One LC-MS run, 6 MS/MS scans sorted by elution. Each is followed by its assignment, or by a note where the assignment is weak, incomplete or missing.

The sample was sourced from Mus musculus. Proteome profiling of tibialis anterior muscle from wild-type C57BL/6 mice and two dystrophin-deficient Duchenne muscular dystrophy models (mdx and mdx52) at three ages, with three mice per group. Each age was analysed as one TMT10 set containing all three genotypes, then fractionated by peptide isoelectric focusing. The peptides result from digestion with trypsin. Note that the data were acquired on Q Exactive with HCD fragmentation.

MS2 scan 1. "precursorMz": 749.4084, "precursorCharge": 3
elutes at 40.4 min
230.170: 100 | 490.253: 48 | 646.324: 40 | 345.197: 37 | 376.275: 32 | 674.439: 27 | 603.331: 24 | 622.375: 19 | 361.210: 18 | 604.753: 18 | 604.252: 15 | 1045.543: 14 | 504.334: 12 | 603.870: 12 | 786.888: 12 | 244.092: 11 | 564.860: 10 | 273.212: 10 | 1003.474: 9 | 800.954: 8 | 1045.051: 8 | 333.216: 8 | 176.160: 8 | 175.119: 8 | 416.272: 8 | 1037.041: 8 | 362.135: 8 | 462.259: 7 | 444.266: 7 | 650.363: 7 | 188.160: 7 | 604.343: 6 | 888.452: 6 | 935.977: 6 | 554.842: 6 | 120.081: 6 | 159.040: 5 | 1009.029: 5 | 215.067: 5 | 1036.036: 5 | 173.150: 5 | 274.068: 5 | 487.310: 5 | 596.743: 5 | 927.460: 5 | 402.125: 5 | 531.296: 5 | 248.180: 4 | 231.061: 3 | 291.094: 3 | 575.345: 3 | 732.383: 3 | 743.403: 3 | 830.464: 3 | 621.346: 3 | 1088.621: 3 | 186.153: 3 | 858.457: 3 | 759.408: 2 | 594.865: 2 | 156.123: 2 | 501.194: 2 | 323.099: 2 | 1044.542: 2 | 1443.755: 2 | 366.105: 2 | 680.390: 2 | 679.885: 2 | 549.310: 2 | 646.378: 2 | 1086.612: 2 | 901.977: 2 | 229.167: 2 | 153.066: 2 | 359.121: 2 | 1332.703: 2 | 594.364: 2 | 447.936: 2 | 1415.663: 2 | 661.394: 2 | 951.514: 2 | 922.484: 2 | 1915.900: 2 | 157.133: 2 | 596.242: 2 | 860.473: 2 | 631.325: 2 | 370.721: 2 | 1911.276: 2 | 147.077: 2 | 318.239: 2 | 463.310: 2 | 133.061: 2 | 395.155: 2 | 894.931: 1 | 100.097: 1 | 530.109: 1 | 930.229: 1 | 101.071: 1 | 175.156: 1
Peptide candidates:
1) [TMT6plex]-DVSDIEDDK[TMT6plex]D[Dehydrated]GIQK[TMT6plex], 0.85
Modifications: a TMT 6/10/11-plex tag on the N-terminus, a TMT 6/10/11-plex tag on K9, dehydration on D10 and a TMT 6/10/11-plex tag on K14; Protein match: Hexokinase-2 (Hk2, O08528); Location: 338-351
Matched peaks: imm Q (101.071); whole tag (230.170); b1+ (345.197); y1+ (376.275); a2+ (416.272); b2+ (444.266); y2-NH3+ (487.310); y2+ (504.334); b3+ (531.296); y6++ (564.860); y7++ (622.375); b4+ (646.324); y4+ (674.439); y8++ (679.885); y8++ isotope (680.390); parent-H2O+++ (743.403); b5+ (759.408); b10++ (786.888); y10++ (800.954); y11++ (858.457); b6+ (888.452); y12++ (901.977); b13-NH3++ (927.460); b13++ (935.977); y13++ (951.514); b7+ (1003.474)

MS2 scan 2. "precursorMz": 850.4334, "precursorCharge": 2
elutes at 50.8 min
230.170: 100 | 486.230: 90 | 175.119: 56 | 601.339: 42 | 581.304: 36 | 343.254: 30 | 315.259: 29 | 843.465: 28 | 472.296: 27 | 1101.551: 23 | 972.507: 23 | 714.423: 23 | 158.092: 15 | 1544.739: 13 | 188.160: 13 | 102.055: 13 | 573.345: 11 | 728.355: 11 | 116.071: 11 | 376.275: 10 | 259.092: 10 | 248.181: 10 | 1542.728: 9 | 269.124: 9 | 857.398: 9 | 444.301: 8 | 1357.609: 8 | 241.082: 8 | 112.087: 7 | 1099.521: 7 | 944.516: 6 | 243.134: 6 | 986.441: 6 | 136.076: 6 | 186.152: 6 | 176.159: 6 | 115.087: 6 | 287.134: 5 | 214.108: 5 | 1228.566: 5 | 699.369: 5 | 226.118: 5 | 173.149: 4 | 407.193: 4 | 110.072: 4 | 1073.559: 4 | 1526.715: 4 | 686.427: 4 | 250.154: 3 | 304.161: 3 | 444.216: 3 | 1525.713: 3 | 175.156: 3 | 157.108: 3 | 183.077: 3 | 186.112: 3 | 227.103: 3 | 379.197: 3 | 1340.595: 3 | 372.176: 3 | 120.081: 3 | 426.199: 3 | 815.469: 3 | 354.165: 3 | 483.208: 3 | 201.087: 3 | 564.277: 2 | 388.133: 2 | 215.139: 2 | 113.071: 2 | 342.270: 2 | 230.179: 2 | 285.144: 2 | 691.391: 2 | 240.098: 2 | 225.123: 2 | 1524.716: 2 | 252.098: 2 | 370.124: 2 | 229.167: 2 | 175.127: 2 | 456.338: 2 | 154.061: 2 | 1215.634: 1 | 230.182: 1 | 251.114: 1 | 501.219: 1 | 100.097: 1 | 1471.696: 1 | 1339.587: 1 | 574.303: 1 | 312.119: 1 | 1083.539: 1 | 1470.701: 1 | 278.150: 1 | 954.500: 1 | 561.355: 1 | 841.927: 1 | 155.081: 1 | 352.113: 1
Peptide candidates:
1) [TMT6plex]-IEELEEEIE[Dehydrated]AER, 0.40
2) [TMT6plex]-IEELEEELE[Dehydrated]AER, 0.40
These differ only by I and L, which have the same mass.
Matched peaks for the leading candidate: imm E (102.055); imm R-NH3 (112.087); int(E[Dehydrated]A-CO) (155.081); y1-H2O+ (157.108); y1-NH3+ (158.092); y1+ (175.119); int(E[Dehydrated]A) (183.077); int(AE) (201.087); int(EL-CO) (215.139); int(IE[Dehydrated]) (225.123); whole tag (230.170); int(EE-H2O) (241.082); int(EL) (243.134); int(EE) (259.092); y2-NH3+ (287.134); y2+ (304.161); int(E[Dehydrated]AE) (312.119); a1+ (315.259); b1+ (343.254); int(EIE[Dehydrated]) (354.165); int(EEE-H2O) (370.124); int(EEL) (372.176); int(EEE) (388.133); a2+ (444.301); b2+ (472.296); int(EEIE[Dehydrated]) (483.208); y4+ (486.230); int(EELE) (501.219); a3+ (573.345); y5-H2O+ (581.304); b3+ (601.339); a4+ (686.427); b4+ (714.423); y6+ (728.355); a5+ (815.469); b5+ (843.465); y7+ (857.398); a6+ (944.516); b6-H2O+ (954.500); b6+ (972.507); y8+ (986.441); a7+ (1073.559); b7-H2O+ (1083.539); y9+ (1099.521); b7+ (1101.551); y10+ (1228.566); y11-NH3+ (1340.595); y11+ (1357.609)

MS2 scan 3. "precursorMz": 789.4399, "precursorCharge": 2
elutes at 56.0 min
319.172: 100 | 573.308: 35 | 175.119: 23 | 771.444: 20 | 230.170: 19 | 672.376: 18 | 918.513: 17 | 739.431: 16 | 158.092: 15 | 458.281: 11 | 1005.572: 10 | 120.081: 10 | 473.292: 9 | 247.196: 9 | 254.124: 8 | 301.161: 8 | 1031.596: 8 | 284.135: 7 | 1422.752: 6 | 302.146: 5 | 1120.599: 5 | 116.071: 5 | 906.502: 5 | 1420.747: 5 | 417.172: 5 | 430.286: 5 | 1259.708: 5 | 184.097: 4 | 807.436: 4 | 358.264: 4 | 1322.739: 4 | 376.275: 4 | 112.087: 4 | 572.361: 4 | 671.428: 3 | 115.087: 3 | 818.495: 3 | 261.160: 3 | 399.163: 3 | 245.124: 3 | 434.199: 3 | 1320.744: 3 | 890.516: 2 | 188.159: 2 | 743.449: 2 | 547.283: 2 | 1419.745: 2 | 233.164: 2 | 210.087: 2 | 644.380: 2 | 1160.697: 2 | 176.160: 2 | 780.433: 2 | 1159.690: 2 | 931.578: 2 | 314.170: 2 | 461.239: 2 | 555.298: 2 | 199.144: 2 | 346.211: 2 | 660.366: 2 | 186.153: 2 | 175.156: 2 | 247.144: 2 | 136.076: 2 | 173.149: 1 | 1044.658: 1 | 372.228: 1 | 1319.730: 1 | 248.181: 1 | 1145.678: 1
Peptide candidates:
1) [TMT6plex]-K[Succinyl]DVVFLIDGSR, 0.90
Modifications: a TMT 6/10/11-plex tag on the N-terminus and succinylation on K1; Protein match: Collagen alpha-3(VI) chain (Col6a3, E9PWQ3); Location: 1229-1239
Matched peaks: imm R-NH3 (112.087); imm F (120.081); y1-NH3+ (158.092); y1+ (175.119); int(VV) (199.144); whole tag (230.170); int(FL-CO) (233.164); y2-NH3+ (245.124); int(VF) (247.144); int(FL) (261.160); y3-H2O+ (301.161); y3-NH3+ (302.146); int(DVV) (314.170); y3+ (319.172); int(VVF) (346.211); y4-NH3+ (417.172); a1+ (430.286); y4+ (434.199); b1+ (458.281); int(DVVF) (461.239); y5+ (547.283); b2-H2O+ (555.298); b2+ (573.308); a3+ (644.380); y6+ (660.366); b3+ (672.376); a4+ (743.449); b4+ (771.444); parent-H2O++ (780.433); y7+ (807.436); a5+ (890.516); y8+ (906.502); b5+ (918.513); y9+ (1005.572); b6+ (1031.596); y10+ (1120.599); b8+ (1259.708)

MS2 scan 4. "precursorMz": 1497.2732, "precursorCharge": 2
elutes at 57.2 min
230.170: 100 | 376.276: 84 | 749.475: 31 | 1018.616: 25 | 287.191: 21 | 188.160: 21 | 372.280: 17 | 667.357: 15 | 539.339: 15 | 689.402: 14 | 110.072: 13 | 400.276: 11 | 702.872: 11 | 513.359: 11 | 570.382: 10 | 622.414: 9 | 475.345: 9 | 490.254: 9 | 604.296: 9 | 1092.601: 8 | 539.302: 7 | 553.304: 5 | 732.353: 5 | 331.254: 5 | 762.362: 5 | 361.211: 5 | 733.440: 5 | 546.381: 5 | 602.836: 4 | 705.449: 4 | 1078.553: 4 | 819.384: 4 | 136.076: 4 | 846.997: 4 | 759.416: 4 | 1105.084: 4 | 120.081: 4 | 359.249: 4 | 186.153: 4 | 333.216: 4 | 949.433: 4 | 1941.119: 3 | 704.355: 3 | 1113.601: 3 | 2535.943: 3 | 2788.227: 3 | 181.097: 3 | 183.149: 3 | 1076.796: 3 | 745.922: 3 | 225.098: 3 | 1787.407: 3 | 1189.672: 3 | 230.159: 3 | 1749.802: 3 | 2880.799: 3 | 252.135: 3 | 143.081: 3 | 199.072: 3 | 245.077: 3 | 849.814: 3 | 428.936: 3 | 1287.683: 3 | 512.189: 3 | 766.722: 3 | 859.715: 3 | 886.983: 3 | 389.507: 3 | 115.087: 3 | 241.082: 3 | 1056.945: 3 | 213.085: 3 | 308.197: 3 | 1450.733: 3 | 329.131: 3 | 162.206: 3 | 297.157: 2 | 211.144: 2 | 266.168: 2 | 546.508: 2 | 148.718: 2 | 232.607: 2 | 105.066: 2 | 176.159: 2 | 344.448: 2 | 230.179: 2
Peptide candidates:
1) [TMT6plex]-MENQSENNDIDEVIIPTAPLYK[TMT6plex] with an M+2 precursor, 0.85
Modifications: a TMT 6/10/11-plex tag on the N-terminus and a TMT 6/10/11-plex tag on K22; Protein match: Tumor susceptibility gene 101 protein (Tsg101, Q61187); Location: 306-327
Matched peaks: imm Y (136.076); whole tag (230.170); a1+ (333.216); y1-NH3+ (359.249); b1+ (361.211); y1+ (376.276); b2+ (490.254); y2+ (539.339); b3+ (604.296); a4+ (704.355); b4+ (732.353); y4+ (749.475); b5+ (819.384); y7+ (1018.616)

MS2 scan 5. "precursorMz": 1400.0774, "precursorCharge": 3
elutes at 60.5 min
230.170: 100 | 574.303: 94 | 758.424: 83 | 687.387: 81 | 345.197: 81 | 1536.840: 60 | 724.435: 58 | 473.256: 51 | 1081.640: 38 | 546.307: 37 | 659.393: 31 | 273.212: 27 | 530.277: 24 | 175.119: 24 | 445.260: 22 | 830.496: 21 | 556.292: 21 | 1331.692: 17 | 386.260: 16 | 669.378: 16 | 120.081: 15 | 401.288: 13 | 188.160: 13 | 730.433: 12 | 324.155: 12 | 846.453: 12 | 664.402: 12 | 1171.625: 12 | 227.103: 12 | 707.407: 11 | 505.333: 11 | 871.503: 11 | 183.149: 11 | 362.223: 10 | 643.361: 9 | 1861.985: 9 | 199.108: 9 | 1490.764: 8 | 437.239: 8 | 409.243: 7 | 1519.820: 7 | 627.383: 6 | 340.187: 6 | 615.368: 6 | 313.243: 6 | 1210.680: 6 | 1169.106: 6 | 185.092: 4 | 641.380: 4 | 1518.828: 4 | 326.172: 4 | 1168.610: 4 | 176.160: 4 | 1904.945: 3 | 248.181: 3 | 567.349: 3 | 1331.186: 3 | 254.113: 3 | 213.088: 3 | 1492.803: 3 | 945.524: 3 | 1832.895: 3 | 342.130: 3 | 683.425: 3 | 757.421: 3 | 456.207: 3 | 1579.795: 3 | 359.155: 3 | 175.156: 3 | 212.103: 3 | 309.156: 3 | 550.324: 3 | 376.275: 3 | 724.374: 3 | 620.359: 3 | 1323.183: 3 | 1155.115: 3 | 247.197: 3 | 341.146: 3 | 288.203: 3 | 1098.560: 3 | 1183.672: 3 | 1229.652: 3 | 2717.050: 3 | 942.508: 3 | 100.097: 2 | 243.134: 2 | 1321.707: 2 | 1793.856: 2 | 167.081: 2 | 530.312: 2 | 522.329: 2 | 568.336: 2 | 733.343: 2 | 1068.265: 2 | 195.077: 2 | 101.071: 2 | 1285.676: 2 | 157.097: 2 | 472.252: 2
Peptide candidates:
1) [TMT6plex]-DQTIAPSSSLFNPEDFK[TMT6plex]PLDPTQEPIFPPELLR with an M+1 precursor, 0.99
Modifications: a TMT 6/10/11-plex tag on the N-terminus and a TMT 6/10/11-plex tag on K17; Protein match: Xanthine dehydrogenase/oxidase (Xdh, Q00519); Location: 188-220
Matched peaks: imm Q (101.071); imm F (120.081); int(PS-CO) (157.097); int(PS-H2O) (167.081); y1+ (175.119); int(PS) (185.092); int(PT) (199.108); int(NP) (212.103); int(DP) (213.088); int(PE) (227.103); whole tag (230.170); int(EL) (243.134); y2+ (288.203); int(PPE) (324.155); int(PLD) (326.172); int(EPI) (340.187); int(NPE) (341.146); int(PED) (342.130); b1+ (345.197); int(TQE) (359.155); y3+ (401.288); int(PPEL) (437.239); a2+ (445.260); int(PTQE) (456.207); int(LFNP) (472.252); b2+ (473.256); int(FK[TMT6plex]) (505.333); a3+ (546.307); int(PPELL) (550.324); b3-H2O+ (556.292); b3+ (574.303); int(DFK[TMT6plex]) (620.359); y5+ (627.383); a4+ (659.393); b4-H2O+ (669.378); int(K[TMT6plex]PLD) (683.425); b4+ (687.387); y6-NH3+ (707.407); y6+ (724.435); a5+ (730.433); b5+ (758.424); int(PEDFK[TMT6plex]) (846.453); y7+ (871.503); b7+ (942.508); y9+ (1081.640); b9-H2O+ (1098.560); b17++ (1168.610); b17++ isotope (1169.106); y18++ (1183.672); y10+ (1210.680); b10+ (1229.652); y11-NH3+ (1321.707); b20++ (1331.186); b20++ isotope (1331.692); b12+ (1490.764); y13-H2O+ (1518.828); y13-NH3+ (1519.820); y13+ (1536.840)

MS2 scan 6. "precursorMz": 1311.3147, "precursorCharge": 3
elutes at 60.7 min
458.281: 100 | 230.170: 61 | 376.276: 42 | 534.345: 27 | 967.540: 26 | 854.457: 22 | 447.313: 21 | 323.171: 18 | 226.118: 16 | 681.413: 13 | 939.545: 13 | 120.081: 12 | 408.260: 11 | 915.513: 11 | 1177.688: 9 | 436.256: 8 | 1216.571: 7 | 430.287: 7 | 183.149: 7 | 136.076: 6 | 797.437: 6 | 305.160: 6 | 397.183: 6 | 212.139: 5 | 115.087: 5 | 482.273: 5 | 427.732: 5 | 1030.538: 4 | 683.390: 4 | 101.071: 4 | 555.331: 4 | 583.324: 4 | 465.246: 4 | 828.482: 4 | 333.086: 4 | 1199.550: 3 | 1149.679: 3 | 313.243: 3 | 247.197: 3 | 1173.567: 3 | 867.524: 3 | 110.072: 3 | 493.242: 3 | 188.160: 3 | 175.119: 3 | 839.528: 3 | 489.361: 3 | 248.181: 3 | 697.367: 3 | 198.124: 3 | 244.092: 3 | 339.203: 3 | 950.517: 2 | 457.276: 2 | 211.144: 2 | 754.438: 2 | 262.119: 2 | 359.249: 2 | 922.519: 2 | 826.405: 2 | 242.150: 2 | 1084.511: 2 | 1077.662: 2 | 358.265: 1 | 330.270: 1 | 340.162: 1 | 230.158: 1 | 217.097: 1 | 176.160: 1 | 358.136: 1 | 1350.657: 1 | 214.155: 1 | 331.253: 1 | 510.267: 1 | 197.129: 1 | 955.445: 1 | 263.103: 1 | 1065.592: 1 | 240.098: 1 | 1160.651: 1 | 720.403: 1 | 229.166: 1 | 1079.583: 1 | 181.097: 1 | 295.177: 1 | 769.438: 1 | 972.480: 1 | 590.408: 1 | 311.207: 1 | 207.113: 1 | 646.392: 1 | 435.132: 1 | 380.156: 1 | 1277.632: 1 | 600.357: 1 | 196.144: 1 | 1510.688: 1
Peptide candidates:
1) [TMT6plex]-K[Succinyl]PQNGIPLPPQIFNEEQYC[Carbamidomethyl]GDFDSFFSAK[TMT6plex], 0.90
Modifications: a TMT 6/10/11-plex tag on the N-terminus, succinylation on K1, carbamidomethylation on C19 and a TMT 6/10/11-plex tag on K29; Protein match: SH3 domain-binding glutamic acid-rich protein (Sh3bgr, Q9WUZ7); Location: 58-86
Matched peaks: imm Q (101.071); imm F (120.081); imm Y (136.076); int(IP-CO) (183.149); int(PQ-CO) (198.124); int(IP) (211.144); int(QI-CO) (214.155); int(PQ) (226.118); whole tag (230.170); int(QI) (242.150); int(NE) (244.092); int(FN) (262.119); int(DF) (263.103); int(PPQ) (323.171); int(C[Carbamidomethyl]GD) (333.086); int(PQI) (339.203); int(PQN) (340.162); y1-H2O+ (358.265); y1-NH3+ (359.249); y1+ (376.276); int(PQNG) (397.183); b5++ (427.732); a1+ (430.287); int(LPPQ) (436.256); y2+ (447.313); b1+ (458.281); int(PQNGI) (510.267); y3+ (534.345); b2+ (555.331); int(PPQIF) (583.324); int(PLPPQI) (646.392); y4+ (681.413); b3+ (683.390); int(PPQIFN) (697.367); a4+ (769.438); b4+ (797.437); y5+ (828.482); b5+ (854.457); y6+ (915.513); a6+ (939.545); b6-NH3+ (950.517); b6+ (967.540); y7+ (1030.538); a8+ (1149.679); b8-NH3+ (1160.651); b8+ (1177.688)